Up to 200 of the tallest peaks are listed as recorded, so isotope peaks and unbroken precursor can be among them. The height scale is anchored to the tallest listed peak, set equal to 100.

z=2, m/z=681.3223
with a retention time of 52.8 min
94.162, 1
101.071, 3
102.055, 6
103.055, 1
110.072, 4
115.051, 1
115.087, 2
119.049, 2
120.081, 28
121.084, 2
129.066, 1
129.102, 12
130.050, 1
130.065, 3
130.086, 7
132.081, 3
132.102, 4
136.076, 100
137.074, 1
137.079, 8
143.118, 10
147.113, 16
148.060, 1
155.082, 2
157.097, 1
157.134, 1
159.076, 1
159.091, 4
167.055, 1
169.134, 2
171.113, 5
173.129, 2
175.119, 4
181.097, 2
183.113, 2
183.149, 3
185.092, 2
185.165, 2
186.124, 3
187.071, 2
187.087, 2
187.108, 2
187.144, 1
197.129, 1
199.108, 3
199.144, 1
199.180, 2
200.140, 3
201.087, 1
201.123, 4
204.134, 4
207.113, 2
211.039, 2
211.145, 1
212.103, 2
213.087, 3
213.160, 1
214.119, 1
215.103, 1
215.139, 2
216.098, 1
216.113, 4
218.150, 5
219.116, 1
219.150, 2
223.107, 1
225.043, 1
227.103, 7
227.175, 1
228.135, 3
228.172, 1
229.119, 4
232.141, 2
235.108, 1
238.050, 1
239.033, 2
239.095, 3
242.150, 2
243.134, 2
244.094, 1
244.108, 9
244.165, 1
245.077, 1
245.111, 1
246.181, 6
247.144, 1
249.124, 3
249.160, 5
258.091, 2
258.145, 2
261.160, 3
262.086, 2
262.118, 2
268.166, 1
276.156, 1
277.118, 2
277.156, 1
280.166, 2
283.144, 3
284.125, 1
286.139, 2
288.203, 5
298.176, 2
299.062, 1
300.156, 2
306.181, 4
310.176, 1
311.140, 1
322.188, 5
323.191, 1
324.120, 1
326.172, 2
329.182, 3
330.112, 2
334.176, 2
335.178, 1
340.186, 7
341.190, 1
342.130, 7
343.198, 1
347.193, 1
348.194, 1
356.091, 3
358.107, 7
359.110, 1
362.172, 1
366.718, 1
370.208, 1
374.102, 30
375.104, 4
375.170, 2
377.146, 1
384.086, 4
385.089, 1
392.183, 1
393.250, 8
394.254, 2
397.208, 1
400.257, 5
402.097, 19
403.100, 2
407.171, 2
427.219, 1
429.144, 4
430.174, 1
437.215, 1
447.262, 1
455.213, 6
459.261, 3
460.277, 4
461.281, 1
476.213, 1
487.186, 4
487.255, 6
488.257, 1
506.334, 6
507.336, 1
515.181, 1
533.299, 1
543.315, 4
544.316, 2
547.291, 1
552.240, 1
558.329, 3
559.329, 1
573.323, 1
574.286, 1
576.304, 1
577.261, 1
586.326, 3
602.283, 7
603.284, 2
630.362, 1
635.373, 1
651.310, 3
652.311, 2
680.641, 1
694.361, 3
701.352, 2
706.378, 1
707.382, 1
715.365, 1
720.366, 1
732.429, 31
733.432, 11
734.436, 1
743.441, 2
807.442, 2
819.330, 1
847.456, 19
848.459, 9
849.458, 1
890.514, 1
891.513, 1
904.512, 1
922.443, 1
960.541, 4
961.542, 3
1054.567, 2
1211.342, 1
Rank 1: C[Trioxidation]SYIDPELFVK
Conf.: 85%
Lower-ranked matches: none found
Modifications: trioxidation on C1
Formula: C61H92N12O21S
Bonds covered: 9 of 10
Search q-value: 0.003
From protein: Citrate synthase (Cthe_3027, A3DJU4)
Protein positions: 24-34
Protein's organism: Acetivibrio thermocellus
Precursor neutral mass: 1360.630 Da
Ion assignments: Imm-E at 102.055; Imm-F at 120.081; Imm-F+i at 121.084; y1-H2O at 129.102; y1-NH3 at 130.086; Imm-Y at 136.076; Imm-Y+i at 137.079; y1 at 147.113; int DP-CO at 185.092; int PE-CO at 199.108; int ID-CO at 201.123; a2 at 211.039; int DP at 213.087; int EL-CO at 215.139; int FV-CO at 219.150; int PE at 227.103; y2-H2O at 228.172; int ID at 229.119; b2 at 239.033; int EL at 243.134; y2 at 246.181; int FV at 247.144; int YI-CO at 249.160; int LF at 261.160; int YI at 277.156; int DPE-H2O at 324.120; int IDP at 326.172; int PEL at 340.186; int PEL+i at 341.190; int DPE at 342.130; y6^2 at 366.718; a3 at 374.102; a3+i at 375.104; b3-H2O at 384.086; b3-H2O+i at 385.089; int YID at 392.183; y3 at 393.250; y3+i at 394.254; b3 at 402.097; b3+i at 403.100; int IDPE at 455.213; a4 at 487.186; int PELF at 487.255; int PELF+i at 488.257; y4 at 506.334; y4+i at 507.336; b4 at 515.181; int PELFV at 586.326; y5 at 635.373; y6 at 732.429; y6+i at 733.432; y6+2i at 734.436; y7 at 847.456; y7+i at 848.459; y7+2i at 849.458; y8 at 960.541; y8+i at 961.542

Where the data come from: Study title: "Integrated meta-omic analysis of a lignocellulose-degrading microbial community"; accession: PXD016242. A cellulose-degrading, methane-producing microbial consortium (SEM1b) enriched from a biogas reactor was grown on spruce cellulose and sampled over its life cycle at eight time points in triplicate flasks. Metaproteomics, with metatranscriptomics and metabolomics, was used to estimate absolute protein and RNA levels and protein-to-RNA ratios per population over time. Conditions of this sample: organism: SEM1b microbial consortium (Ruminiclostridium thermocellum, Coprothermobacter proteolyticus, Methanothermobacter thermautotrophicus and others); material: cells from culture; medium: spruce cellulose medium; time: 38 h. Digestion: trypsin. The spectra come from Q Exactive, and fragmentation was by HCD.